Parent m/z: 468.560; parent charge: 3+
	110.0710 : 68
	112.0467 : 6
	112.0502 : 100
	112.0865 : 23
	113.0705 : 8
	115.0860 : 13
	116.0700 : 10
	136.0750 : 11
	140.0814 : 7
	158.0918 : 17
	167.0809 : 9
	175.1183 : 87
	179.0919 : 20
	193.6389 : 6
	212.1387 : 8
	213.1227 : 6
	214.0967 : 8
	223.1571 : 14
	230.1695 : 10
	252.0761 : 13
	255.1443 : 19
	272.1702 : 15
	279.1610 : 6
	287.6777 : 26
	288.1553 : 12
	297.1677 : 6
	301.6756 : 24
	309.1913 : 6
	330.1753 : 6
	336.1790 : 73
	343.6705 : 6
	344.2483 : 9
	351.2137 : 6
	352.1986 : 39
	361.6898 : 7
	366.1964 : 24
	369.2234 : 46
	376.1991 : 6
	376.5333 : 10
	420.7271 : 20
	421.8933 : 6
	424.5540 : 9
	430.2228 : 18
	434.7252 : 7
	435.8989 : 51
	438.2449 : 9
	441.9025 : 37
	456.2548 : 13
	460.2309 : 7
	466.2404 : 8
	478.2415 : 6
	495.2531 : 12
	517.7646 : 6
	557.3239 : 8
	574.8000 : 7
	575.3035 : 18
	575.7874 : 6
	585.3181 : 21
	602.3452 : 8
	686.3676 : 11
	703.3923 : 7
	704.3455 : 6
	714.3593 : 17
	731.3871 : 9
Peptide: [TMT6plex]-RSEEHS[Phospho]PPR
Estimated probability: 99%
Next best: nothing close
Modifications: a TMT 6/10/11-plex tag on the N-terminus and phosphorylation on S6; Molecular formula: C52[13C]4H92N18[15N]O21P; Explained intensity: 50%; Bond coverage: 7 of 8; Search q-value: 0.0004; Source protein: RNA-binding protein 12B (RBM12B, Q8IXT5); Protein positions: 249-257; Measured neutral mass: 1402.658 Da; Stretches of unproven order: S2-E3
Peak annotations: 110.0710 imm. H | 112.0865 imm. R-NH3 | 158.0918 y1-NH3 | 175.1183 y1 | 193.6389 b1^2 | 230.1695 whole tag | 255.1443 y2-NH3 | 272.1702 y2 | 288.1553 y5-H3PO4^2 | 301.6756 b3^2 | 351.2137 y3-H2O | 352.1986 y3-NH3 | 366.1964 b4^2 | 369.2234 y3 | 434.7252 b5^2 | 435.8989 parent-H3PO4^3 | 438.2449 y4-H3PO4 | 517.7646 b7-H3PO4^2 | 575.3035 y5-H3PO4 | 585.3181 b3-NH3 | 602.3452 b3 | 703.3923 a4 | 704.3455 y6-H3PO4 | 714.3593 b4-NH3 | 731.3871 b4

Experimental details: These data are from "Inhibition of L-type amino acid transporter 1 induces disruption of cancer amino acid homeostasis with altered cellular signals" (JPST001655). Source species: Homo sapiens. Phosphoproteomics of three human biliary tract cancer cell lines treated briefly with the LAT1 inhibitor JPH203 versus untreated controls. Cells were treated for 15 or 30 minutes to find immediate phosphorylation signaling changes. Experimental condition: material: biliary tract cancer cells; strain: KKU-100; time: 15 min; extract: Fe(III)-IMAC phosphopeptide enrichment. Proteins were cut into peptides with trypsin. The instrument in this experiment was Q Exactive.